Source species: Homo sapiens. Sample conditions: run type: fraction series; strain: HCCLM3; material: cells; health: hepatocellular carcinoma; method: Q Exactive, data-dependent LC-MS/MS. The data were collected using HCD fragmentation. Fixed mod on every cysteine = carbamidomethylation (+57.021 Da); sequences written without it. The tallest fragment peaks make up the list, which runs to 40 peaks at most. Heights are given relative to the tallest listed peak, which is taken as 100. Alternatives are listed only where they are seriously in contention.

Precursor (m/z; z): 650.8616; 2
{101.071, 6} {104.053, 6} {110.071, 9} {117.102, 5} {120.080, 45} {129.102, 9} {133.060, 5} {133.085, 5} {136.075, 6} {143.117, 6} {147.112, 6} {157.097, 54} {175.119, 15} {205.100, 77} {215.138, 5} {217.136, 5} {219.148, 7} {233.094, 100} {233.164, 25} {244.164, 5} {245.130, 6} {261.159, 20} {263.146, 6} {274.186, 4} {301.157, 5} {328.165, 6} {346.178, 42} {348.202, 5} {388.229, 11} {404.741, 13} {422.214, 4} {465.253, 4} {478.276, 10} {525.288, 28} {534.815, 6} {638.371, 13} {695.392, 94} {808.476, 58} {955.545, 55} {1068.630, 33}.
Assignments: y1 175.119 | y2 274.186 | y3 388.229 | y4 525.288 | y5 638.371 | y6 695.392 | y6^2 348.202 | y7 808.476 | y7^2 404.741 | y8 955.545 | y8^2 478.276 | y9 1068.630 | y9^2 534.815 | b2 233.094 | b3 346.178 | b3-H2O 328.165 | a2 205.100 | internal ML-CO 217.136 | internal LF-CO 233.164 | internal ML 245.130 | internal LF 261.159 | internal GLHN 422.214 | imm. M 104.053 | imm. H 110.071 | imm. F 120.080
Leading candidate: TMLFLGLHNVR [firm]
Modifications: none | Theoretical neutral mass: 1299.7122 Da | Explained intensity: 84% | Backbone bonds with an ion: 9 of 10 | Protein match: Aspartate--tRNA ligase, cytoplasmic (DARS1, P14868) | Organism: Homo sapiens | Order not fixed by the main ion series: T1-M2